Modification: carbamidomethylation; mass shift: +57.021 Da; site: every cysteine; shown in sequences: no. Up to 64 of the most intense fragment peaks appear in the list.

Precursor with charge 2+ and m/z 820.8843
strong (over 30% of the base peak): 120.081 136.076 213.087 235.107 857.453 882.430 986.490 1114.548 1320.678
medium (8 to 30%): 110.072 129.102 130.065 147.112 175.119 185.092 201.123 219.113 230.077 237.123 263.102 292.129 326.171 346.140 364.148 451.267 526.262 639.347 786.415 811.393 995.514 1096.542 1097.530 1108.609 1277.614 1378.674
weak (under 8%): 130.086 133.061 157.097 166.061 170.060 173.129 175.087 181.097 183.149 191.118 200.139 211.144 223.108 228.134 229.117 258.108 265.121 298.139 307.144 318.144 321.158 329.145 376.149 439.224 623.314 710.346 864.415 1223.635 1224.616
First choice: DFTYQEAFLSTYR
Assignment confidence: 99%
Other candidates: none in contention
Modified residues: none; Calculated mass: 1639.7518 Da; Explained intensity: 57%; Cleavages seen: 10 of 12; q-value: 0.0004; Source protein: CRK SH3-binding GNRP (SFRICE_001360, A0A2H1WX84); Position in protein: 758-770; Taxon: Spodoptera frugiperda; Observed mass: 1639.754 Da
Fragment assignments: y1 +R (175.119); y3 +TY (439.224); y4 +S (526.262); y5 +L (639.347); y6 +F (786.415); y7 +A (857.453); y8 +E (986.490); y9 +Q (1114.548); y10 +Y (1277.614); y11 +T (1378.674); b2 +DF (263.102); b3 +T (364.148); y2-NH3 (321.158); y9-H2O (1096.542); y9-NH3 (1097.530); b3-H2O (346.140); a2 (235.107); int. LS-CO (173.129); int. AF-CO (191.118); int. LS (201.123); int. AF (219.113); int. QE (258.108); int. YQ (292.129); int. QEA (329.145); F immonium (120.081); Y immonium (136.076)

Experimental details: Species listed for the study: Spodoptera frugiperda and Trichoplusia ni. Recorded for this sample: strain: Sf21; material: cells; extract: tryptic peptides, high pH reversed-phase prefractionated; method: MaxQuant Andromeda peak list, HCD FTMS. Enzyme used for proteolysis: trypsin. The peak lists were processed by MaxQuant, which moves fragments of known charge to their 1+ m/z.